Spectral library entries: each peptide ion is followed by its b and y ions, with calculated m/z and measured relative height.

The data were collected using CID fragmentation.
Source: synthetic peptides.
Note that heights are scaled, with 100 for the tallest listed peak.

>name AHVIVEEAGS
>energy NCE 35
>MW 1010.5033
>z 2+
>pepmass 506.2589
1. 163.071 : 9 = y2
2. 209.103 : 4 = b2
3. 234.108 : 5 = y3
4. 308.172 : 5 = b3
5. 363.151 : 13 = y4
6. 389.708 : 4 = b7²⁺
7. 421.256 : 12 = b4
8. 425.227 : 27 = b8²⁺
9. 453.738 : 100 = b9²⁺
10. 470.740 : 1 = y9²⁺
11. 492.194 : 20 = y5
12. 520.324 : 26 = b5
13. 591.262 : 9 = y6
14. 649.367 : 25 = b6
15. 704.346 : 2 = y7
16. 778.409 : 31 = b7
17. 803.415 : 2 = y8
18. 849.446 : 60 = b8
19. 906.468 : 23 = b9

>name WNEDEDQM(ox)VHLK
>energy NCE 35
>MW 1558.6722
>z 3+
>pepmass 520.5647
1. 147.113 : 1 = y1
2. 199.132 : 1 = y3²⁺
3. 248.666 : 2 = y4²⁺
4. 260.197 : 7 = y2
5. 301.130 : 8 = b2
6. 322.183 : 3 = y5²⁺
7. 386.213 : 24 = y6²⁺
8. 397.256 : 7 = y3
9. 430.172 : 4 = b3
10. 443.726 : 30 = y7²⁺
11. 496.324 : 8 = y4
12. 508.247 : 19 = y8²⁺
13. 545.199 : 3 = b4
14. 565.761 : 46 = y9²⁺
15. 630.282 : 100 = y10²⁺
16. 643.360 : 8 = y5
17. 650.749 : 8 = b10²⁺
18. 674.242 : 5 = b5
19. 687.304 : 88 = y11²⁺
20. 707.291 : 28 = b11²⁺
21. 771.418 : 2 = y6
22. 789.269 : 5 = b6
23. 886.445 : 1 = y7
24. 917.327 : 1 = b7
25. 1064.363 : 1 = b8
26. 1130.515 : 1 = y9

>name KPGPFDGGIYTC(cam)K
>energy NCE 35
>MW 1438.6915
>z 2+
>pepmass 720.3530
1. 226.155 : 9 = b2
2. 283.176 : 1 = b3
3. 307.143 : 11 = y2
4. 371.184 : 2 = y6²⁺
5. 380.229 : 1 = b4
6. 408.191 : 14 = y3
7. 435.229 : 1 = b9²⁺
8. 457.208 : 1 = y8²⁺
9. 527.298 : 3 = b5
10. 530.742 : 2 = y9²⁺
11. 567.285 : 4 = b11²⁺
12. 571.254 : 14 = y4
13. 579.268 : 11 = y10²⁺
14. 607.779 : 9 = y11²⁺
15. 642.325 : 32 = b6
16. 647.300 : 13 = b12²⁺
17. 656.306 : 100 = y12²⁺
18. 684.339 : 14 = y5
19. 699.346 : 8 = b7
20. 741.360 : 6 = y6
21. 756.367 : 2 = b8
22. 798.381 : 52 = y7
23. 869.452 : 17 = b9
24. 913.408 : 8 = y8
25. 1032.515 : 17 = b10
26. 1060.477 : 3 = y9
27. 1133.563 : 14 = b11
28. 1157.530 : 17 = y10
29. 1214.551 : 45 = y11
30. 1293.593 : 14 = b12
31. 1311.604 : 15 = y12

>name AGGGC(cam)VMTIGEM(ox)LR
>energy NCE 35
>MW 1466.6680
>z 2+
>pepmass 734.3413
1. 243.109 : 7 = b4
2. 288.203 : 3 = y2
3. 403.139 : 6 = b5
4. 418.221 : 1 = y7²⁺
5. 435.238 : 8 = y3
6. 502.208 : 15 = b6
7. 533.275 : 2 = y9²⁺
8. 564.281 : 13 = y4
9. 613.291 : 13 = y10²⁺
10. 621.302 : 100 = y5
11. 633.248 : 27 = b7
12. 641.801 : 6 = y11²⁺
13. 670.312 : 38 = y12²⁺
14. 835.434 : 50 = y7
15. 847.380 : 20 = b9
16. 904.402 : 5 = b10
17. 966.475 : 62 = y8
18. 1033.444 : 4 = b11
19. 1065.543 : 17 = y9
20. 1180.479 : 2 = b12
21. 1225.574 : 13 = y10
22. 1282.595 : 22 = y11
23. 1293.564 : 4 = b13
24. 1339.617 : 1 = y12
25. 1396.638 : 1 = y13

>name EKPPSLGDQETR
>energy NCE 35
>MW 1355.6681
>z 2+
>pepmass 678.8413
1. 258.145 : 1 = b2
2. 276.167 : 1 = y2
3. 353.162 : 1 = y6²⁺
4. 355.198 : 1 = b3
5. 405.209 : 1 = y3
6. 452.250 : 1 = b4
7. 453.220 : 1 = y8²⁺
8. 476.740 : 1 = b9²⁺
9. 501.746 : 2 = y9²⁺
10. 533.268 : 4 = y4
11. 539.282 : 1 = b5
12. 550.273 : 100 = y10²⁺
13. 591.786 : 1 = b11²⁺
14. 614.320 : 3 = y11²⁺
15. 648.295 : 1 = y5
16. 652.366 : 1 = b6
17. 705.316 : 2 = y6
18. 709.388 : 1 = b7
19. 818.400 : 1 = y7
20. 824.415 : 2 = b8
21. 905.432 : 1 = y8
22. 952.473 : 1 = b9
23. 1002.485 : 3 = y9
24. 1081.516 : 1 = b10
25. 1099.538 : 12 = y10
26. 1182.564 : 1 = b11
27. 1227.633 : 1 = y11

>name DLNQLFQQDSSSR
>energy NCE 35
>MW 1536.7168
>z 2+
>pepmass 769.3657
1. 229.118 : 1 = b2
2. 262.151 : 4 = y2
3. 340.154 : 1 = y6²⁺
4. 343.161 : 3 = b3
5. 349.183 : 9 = y3
6. 436.215 : 16 = y4
7. 471.220 : 14 = b4
8. 477.717 : 1 = y8²⁺
9. 534.259 : 1 = y9²⁺
10. 551.242 : 31 = y5
11. 584.304 : 44 = b5
12. 598.289 : 6 = y10²⁺
13. 655.310 : 46 = y11²⁺
14. 679.301 : 35 = y6
15. 711.852 : 3 = y12²⁺
16. 731.372 : 31 = b6
17. 807.359 : 58 = y7
18. 859.431 : 14 = b7
19. 954.428 : 100 = y8
20. 987.489 : 13 = b8
21. 1067.512 : 39 = y9
22. 1102.516 : 11 = b9
23. 1189.548 : 9 = b10
24. 1195.570 : 9 = y10
25. 1276.580 : 4 = b11
26. 1309.613 : 2 = y11
27. 1363.612 : 2 = b12